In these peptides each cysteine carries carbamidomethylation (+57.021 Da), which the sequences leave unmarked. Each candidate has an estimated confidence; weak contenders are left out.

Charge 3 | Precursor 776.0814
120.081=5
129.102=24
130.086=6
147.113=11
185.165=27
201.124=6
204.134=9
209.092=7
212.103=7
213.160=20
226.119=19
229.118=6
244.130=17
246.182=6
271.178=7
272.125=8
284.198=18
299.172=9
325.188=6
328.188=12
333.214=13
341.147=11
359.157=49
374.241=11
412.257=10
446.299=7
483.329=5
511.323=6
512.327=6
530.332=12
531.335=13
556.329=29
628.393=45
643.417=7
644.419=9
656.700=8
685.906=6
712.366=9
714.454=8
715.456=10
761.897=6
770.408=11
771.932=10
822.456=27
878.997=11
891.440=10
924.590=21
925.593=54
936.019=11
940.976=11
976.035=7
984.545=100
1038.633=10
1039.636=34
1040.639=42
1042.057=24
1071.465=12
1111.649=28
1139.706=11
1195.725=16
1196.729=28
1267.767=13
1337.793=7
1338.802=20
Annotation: 147.113 (y(1) +K); 246.182 (y(2) +V); 333.214 (y(3) +S); 446.299 (y(4) +I); 628.393 (y(12)²⁺); 685.906 (y(13)²⁺ +D); 771.932 (y(15)²⁺ +GD); 822.456 (y(16)²⁺ +T); 878.997 (y(17)²⁺ +L); 936.019 (y(18)²⁺ +N); 984.545 (y(19)²⁺ +P); 656.700 (y(19)³⁺); 1042.057 (y(20)²⁺ +D); 244.130 (b(2) +DK); 359.157 (b(3) +D); 1071.465 (b(10)); 891.440 (b(17)²⁺); 940.976 (b(18)²⁺ +V); 129.102 (y(1)-H2O); 130.086 (y(1)-NH3); 976.035 (y(19)-NH3²⁺); 226.119 (b(2)-H2O); 341.147 (b(3)-H2O); 770.408 (prec-NH3³⁺); 201.124 (IS internal); 212.103 (PN internal); 229.118 (DI internal); 325.188 (PNL internal)
Putative peptide: DKDPNLTGDDIREGLAAVISVK (0.99)
Mods: none
Calculated monoisotopic mass: 2325.2176 Da
Precursor error: +2.0 ppm
Intensity explained: 47%
Cleavages seen: 13 of 21
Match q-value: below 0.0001
Protein match: DNA gyrase subunit B (gyrB, P9WG45)
Precursor neutral mass: 2325.222 Da
Order not fixed by the main ion series: D1-K2, G8-D9, I11-A17
Likely also present: LVAAGVNPIALGVGIGK (2+, m/z 774.98): 204.134 (y(2)); 213.160 (b(2)); 284.198 (b(3)); 374.241 (y(4)); 412.257 (b(5)); 511.323 (b(6)); 530.332 (y(6)); 643.417 (y(7)); 714.454 (y(8)); 924.590 (y(10)); 1038.633 (y(11))

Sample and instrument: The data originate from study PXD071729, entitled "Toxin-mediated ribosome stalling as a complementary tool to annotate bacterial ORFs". The sample material stems from Mycobacterium tuberculosis H37Rv. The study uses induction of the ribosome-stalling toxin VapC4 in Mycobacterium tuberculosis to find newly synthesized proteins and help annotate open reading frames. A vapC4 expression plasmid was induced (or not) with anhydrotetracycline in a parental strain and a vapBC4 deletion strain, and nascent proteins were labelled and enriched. The digestion used trypsin. Instrument used: Orbitrap Eclipse.